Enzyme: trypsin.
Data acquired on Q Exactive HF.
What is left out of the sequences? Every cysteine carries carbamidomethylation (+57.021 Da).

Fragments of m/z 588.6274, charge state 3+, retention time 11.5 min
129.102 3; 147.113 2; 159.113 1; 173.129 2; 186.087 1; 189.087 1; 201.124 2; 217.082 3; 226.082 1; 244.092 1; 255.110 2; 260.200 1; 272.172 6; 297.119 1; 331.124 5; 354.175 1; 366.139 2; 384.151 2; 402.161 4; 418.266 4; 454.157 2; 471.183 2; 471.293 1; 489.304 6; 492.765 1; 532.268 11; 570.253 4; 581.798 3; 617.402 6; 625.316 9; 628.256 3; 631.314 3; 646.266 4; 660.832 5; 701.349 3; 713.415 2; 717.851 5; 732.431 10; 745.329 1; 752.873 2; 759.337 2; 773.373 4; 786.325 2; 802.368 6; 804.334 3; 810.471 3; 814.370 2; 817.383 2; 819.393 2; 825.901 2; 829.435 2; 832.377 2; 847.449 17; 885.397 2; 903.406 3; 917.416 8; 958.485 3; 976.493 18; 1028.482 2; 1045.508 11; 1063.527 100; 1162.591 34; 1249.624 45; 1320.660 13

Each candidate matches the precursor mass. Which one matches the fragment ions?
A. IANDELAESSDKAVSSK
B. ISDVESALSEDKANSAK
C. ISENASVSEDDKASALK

It is C, ISENASVSEDDKASALK.

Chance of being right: 0.99
Annotation: y1 at 147.113, y2 at 260.200, y4 at 418.266, y5 at 489.304, y6 at 617.402, y7 at 732.431, y8 at 847.449, y9 at 976.493, y10 at 1063.527, y10++ at 532.268, y11 at 1162.591, y11++ at 581.798, y12 at 1249.624, y12++ at 625.316, y13 at 1320.660, y13++ at 660.832, y14++ at 717.851, y16++ at 825.901, b2 at 201.124, b7 at 701.349, b9 at 917.416, y1-H2O at 129.102, y5-H2O at 471.293, y8-H2O at 829.435, y9-H2O at 958.485, y10-H2O at 1045.508, y15-H2O++ at 773.373, y16-NH3++ at 817.383, a2 at 173.129, int(NA) at 186.087, int(SE-CO) at 189.087, int(SE) at 217.082, int(EN-H2O) at 226.082, int(EN) at 244.092, int(SEN) at 331.124, int(SENA) at 402.161